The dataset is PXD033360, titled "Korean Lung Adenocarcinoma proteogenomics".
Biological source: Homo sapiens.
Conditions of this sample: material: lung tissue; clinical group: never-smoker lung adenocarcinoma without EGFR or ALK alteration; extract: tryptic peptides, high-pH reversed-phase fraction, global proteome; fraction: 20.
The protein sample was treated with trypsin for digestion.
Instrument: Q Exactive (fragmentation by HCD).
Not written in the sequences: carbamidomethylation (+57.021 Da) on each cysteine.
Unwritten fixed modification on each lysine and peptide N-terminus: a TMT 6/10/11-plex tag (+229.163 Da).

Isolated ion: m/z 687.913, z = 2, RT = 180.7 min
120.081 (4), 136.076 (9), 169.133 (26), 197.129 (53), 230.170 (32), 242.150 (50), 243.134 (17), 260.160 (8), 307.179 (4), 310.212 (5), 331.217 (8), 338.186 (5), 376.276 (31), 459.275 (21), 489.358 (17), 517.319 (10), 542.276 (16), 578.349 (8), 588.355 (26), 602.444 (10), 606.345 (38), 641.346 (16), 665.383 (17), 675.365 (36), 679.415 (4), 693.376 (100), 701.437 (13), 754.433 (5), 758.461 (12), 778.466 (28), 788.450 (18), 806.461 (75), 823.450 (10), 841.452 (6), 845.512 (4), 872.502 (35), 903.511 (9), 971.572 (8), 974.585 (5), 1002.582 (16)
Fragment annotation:
260.16  y2
331.22  b1
459.28  b3
606.35  b4
693.38  b5
806.46  b6
903.51  b7
1002.58  b8
242.15  y2-H2O
243.13  y2-NH3
675.37  b5-H2O
788.45  b6-H2O
578.35  a4
665.38  a5
778.47  a6
974.59  a8
169.13  int(PV-CO)
197.13  int(PV)
310.21  int(IPV)
120.08  F immonium
230.17  cleaved tag
Hits:
  TGAFSIPVIQI [0.99]
PTMs: only the fixed ones
Intensity explained: 70%
Source protein: ATP-dependent RNA helicase DDX1 (DDX1, Q92499)
Species: Homo sapiens